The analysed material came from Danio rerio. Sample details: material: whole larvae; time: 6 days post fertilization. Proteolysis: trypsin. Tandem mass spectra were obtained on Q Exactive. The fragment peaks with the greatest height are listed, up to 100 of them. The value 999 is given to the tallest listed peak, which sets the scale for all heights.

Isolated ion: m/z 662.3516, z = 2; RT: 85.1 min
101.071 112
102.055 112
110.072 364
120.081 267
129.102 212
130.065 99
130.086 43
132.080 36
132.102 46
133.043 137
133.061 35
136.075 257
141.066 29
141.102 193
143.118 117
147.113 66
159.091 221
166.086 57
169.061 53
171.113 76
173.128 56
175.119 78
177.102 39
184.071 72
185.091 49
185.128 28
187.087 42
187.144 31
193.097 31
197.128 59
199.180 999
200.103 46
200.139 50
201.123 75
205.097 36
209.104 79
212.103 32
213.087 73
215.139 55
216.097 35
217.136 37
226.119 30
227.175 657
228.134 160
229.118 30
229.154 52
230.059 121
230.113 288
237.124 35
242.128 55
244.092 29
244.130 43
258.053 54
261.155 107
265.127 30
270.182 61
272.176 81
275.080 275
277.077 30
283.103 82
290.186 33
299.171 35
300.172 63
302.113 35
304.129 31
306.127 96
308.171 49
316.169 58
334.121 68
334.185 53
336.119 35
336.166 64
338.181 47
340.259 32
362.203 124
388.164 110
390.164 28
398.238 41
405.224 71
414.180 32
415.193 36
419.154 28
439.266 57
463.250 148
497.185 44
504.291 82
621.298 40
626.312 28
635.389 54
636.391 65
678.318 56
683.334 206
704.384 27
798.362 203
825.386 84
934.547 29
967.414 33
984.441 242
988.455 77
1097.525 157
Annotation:
147.113  y1 +K
261.155  y2 +N
362.203  y3 +T
463.250  y4 +T
626.312  y5 +Y
683.334  y6 +G
798.362  y7 +D
984.441  y8 +W
1097.525  y9 +I
227.175  b2 +LI
340.259  b3 +I
129.102  y1-H2O
130.086  y1-NH3
244.130  y2-NH3
967.414  y8-NH3
199.180  a2
336.119  internal DGY
136.075  imm. Y
159.091  imm. W
Top candidate: LIIWDGYTTNK - 99%
Monoisotopic mass: 1322.6871 Da
Share of listed intensity explained: 40%
Backbone bonds with an ion: 9 of 10
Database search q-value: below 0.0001
From protein: Guanine nucleotide binding protein (G protein), beta polypeptide 4b isoform X1 (gnb4b, A0A2R8RKX9)
Further peaks fit a co-eluting peptide: M(ox)WYFGPGEYR, 2+, precursor 661.29. Ions: y1 175.119, b2 334.121, y2 338.181, b3 497.185, y5 621.298, y6 678.318, y7 825.386, y8 988.455